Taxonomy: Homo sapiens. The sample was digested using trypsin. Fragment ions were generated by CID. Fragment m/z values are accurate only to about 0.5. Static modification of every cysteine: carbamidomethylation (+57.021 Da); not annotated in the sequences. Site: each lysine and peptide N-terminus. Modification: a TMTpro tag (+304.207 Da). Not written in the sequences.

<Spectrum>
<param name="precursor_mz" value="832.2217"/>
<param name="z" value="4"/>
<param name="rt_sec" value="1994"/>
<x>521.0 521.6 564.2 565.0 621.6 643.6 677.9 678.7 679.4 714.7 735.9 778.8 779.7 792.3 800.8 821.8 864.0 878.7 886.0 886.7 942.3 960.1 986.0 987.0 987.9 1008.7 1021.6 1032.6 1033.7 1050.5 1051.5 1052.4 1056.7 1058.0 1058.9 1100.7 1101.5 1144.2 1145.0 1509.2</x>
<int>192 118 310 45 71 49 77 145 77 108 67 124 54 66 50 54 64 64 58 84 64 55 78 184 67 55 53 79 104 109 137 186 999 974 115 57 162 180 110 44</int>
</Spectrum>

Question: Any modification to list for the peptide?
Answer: No reportable modification.

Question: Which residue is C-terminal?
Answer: Lysine, K.

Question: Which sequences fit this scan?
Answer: TKSDSGTAAQTSLDIDKNEK (very strong, 99%)

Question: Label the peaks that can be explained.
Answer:
b4++ 521.0
b5++ or y4++ 564.2
y5++ 621.6
b7++ 643.6
y6++ 677.9
b8++ 678.7
b9++ or y14+++ 714.7
b10++ 778.8
y10++ 886.0

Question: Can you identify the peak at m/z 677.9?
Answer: The peak at m/z 677.9 is y6++: the last 6 residues (IDKNEK), charge 2+.

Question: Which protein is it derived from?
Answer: BRCA1-A complex subunit RAP80 (UIMC1, Q96RL1), residues 543 to 562.

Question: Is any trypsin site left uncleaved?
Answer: n = 2; after K2 and K17.